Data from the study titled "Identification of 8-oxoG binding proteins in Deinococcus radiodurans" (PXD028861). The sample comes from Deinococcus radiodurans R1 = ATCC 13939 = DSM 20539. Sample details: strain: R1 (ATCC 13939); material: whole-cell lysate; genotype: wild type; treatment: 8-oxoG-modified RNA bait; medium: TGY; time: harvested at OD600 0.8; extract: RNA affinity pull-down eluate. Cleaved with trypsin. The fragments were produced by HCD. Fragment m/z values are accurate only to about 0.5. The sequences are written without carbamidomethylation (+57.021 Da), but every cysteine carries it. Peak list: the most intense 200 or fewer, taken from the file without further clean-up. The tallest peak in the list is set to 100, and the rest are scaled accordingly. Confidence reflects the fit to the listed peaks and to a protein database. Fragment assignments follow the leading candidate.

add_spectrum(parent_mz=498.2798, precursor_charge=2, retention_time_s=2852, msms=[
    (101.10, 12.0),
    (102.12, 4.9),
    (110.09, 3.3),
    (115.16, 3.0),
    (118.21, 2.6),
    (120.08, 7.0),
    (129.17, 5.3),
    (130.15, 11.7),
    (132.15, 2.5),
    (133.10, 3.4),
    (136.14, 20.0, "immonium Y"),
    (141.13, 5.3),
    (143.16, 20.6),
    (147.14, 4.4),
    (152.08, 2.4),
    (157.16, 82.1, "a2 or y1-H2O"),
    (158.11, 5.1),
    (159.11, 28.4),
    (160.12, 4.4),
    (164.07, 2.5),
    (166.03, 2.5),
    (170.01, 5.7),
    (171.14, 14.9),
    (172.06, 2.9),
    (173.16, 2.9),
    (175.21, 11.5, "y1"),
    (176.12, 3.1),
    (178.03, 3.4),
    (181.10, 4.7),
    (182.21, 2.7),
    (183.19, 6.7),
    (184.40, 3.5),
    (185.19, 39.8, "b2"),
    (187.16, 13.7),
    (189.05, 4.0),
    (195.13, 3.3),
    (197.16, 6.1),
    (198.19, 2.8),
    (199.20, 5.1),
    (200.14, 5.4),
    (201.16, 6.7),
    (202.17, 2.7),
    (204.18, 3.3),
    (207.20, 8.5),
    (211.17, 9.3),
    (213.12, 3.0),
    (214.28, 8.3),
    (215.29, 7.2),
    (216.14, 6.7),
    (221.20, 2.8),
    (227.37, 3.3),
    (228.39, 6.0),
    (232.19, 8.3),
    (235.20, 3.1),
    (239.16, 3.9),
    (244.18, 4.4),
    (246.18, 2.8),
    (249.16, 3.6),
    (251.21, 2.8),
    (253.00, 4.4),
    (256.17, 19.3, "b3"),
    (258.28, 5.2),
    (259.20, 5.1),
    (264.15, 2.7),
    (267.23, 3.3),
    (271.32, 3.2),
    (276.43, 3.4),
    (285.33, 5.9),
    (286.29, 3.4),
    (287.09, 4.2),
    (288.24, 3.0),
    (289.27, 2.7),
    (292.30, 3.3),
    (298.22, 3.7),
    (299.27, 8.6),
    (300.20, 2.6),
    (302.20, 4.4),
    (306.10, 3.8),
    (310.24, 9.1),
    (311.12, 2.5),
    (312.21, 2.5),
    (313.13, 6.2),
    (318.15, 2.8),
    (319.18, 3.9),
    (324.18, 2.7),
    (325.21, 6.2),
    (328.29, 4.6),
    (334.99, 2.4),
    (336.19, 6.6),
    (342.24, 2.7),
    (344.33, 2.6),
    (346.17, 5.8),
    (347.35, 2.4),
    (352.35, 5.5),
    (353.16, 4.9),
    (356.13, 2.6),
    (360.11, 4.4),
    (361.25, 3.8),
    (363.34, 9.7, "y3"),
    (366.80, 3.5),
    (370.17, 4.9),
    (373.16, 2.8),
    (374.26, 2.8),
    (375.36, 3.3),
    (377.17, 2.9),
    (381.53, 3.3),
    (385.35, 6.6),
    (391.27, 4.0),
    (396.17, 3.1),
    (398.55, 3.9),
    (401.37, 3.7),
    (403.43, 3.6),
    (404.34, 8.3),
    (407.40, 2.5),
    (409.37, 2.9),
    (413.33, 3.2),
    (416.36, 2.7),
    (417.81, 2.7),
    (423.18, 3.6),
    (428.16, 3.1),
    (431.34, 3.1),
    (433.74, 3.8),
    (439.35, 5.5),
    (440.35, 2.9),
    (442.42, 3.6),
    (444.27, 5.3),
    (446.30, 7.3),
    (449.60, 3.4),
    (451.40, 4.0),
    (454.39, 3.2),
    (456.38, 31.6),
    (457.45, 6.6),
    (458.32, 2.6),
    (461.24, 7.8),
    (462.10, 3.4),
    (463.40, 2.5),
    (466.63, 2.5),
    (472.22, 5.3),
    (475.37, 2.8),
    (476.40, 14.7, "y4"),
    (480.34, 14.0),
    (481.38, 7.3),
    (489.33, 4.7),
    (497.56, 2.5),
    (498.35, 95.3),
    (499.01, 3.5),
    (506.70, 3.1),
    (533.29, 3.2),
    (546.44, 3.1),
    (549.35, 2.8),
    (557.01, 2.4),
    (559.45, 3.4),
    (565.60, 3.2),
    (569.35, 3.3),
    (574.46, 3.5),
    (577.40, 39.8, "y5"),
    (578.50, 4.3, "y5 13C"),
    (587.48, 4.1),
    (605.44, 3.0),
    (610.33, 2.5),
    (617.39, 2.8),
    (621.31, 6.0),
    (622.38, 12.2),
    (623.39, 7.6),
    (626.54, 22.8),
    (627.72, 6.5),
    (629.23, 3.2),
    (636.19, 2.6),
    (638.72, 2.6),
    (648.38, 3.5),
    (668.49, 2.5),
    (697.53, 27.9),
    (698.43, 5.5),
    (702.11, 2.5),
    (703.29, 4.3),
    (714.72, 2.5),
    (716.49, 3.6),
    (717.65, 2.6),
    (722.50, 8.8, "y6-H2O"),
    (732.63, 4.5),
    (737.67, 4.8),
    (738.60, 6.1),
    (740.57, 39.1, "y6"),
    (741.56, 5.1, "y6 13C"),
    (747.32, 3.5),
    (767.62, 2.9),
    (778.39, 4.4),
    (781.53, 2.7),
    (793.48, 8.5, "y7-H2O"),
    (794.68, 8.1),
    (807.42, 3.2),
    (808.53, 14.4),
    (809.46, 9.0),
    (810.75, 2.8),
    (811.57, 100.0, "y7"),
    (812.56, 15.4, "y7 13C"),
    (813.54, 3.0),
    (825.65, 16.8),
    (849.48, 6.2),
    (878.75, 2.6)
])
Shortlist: {"AIAYTLSTR": "99%"}
Modifications: none
Monoisotopic mass: 994.5447 Da
Mass error: +0.3 ppm
Intensity explained: 29%
Bonds covered: 6 of 8
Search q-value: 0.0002
Source protein: Uncharacterized protein DR_A0282 (DR_A0282, Q9RYM9)
Location: 191-199
Precursor neutral mass: 994.545 Da
Order taken from the database: A1-I2, S7-T8